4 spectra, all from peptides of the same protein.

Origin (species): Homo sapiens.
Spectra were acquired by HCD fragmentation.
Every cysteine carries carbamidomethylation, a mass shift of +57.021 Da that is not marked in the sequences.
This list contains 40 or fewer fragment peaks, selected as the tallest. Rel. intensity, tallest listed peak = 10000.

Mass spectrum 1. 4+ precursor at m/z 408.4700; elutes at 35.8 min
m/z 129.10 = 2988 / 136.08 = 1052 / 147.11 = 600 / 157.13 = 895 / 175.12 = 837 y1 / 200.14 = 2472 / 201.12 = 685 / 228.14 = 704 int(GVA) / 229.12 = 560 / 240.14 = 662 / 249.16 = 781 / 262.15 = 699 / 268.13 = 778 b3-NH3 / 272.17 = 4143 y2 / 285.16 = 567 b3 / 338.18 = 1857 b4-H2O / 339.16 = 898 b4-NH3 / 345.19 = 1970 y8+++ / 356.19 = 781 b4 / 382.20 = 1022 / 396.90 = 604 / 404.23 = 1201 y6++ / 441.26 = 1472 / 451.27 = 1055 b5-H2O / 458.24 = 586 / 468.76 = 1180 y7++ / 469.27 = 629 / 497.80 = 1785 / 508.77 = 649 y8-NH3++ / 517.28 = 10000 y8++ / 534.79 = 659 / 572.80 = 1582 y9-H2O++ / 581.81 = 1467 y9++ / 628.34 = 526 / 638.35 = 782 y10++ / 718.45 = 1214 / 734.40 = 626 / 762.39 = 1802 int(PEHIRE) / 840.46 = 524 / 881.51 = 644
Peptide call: QGVALEPEHIREPR, probable

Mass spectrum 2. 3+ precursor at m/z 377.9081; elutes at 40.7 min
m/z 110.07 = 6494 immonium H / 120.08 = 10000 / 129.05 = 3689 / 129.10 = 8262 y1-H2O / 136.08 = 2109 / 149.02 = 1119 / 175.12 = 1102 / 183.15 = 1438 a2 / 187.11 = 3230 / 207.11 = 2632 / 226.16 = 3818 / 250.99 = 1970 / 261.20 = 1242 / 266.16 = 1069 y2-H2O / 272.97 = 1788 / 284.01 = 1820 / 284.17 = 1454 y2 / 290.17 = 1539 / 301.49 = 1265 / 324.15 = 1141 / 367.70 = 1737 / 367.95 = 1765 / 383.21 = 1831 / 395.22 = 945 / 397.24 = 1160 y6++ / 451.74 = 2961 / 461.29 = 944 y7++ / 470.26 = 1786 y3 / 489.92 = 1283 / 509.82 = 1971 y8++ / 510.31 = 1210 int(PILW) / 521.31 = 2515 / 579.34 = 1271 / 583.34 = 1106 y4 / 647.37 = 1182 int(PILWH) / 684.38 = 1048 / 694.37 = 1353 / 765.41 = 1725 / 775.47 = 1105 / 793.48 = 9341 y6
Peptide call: LPKPILWHK, secure

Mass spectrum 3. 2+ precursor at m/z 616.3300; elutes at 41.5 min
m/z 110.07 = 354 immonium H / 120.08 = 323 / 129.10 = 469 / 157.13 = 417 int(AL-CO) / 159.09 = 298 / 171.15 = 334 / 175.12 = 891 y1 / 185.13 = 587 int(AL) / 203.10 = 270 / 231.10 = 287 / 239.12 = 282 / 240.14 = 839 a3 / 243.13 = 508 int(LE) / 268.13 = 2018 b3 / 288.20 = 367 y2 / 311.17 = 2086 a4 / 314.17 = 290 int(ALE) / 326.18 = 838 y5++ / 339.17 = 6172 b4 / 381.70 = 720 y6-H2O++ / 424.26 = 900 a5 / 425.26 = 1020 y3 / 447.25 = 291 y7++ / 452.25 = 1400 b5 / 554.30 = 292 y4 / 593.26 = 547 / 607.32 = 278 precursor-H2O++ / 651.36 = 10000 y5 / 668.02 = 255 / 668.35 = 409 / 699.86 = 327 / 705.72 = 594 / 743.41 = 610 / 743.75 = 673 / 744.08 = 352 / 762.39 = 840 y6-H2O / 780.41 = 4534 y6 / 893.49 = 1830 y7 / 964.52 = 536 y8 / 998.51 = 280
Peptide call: [Gln->pyro-Glu]-QGVALEPEHIR, secure

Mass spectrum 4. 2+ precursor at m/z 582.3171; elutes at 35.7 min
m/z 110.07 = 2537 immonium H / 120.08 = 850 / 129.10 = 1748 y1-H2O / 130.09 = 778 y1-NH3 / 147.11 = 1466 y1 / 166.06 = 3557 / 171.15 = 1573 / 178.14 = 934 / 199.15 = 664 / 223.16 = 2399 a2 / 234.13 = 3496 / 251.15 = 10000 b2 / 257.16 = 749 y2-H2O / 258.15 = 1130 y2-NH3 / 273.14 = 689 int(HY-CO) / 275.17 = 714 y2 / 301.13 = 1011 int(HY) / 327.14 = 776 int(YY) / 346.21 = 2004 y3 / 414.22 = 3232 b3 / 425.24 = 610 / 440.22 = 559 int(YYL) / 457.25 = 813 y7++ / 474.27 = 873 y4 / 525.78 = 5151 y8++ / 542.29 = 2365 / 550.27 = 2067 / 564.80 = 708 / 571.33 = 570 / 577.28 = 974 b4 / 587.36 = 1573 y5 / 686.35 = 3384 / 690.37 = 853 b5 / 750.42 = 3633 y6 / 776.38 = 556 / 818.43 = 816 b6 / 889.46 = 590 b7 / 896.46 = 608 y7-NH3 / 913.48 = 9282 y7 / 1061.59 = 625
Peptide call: LHYYLQAQK, secure

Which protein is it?
Ethanolamine kinase 2 (ETNK2, Q9NVF9).

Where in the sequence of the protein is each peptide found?
QGVALEPEHIR (157-167), QGVALEPEHIREPR (157-170), LPKPILWHK (191-199), LHYYLQAQK (309-317).

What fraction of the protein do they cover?
They cover 8% of the protein, 32 of its 386 residues.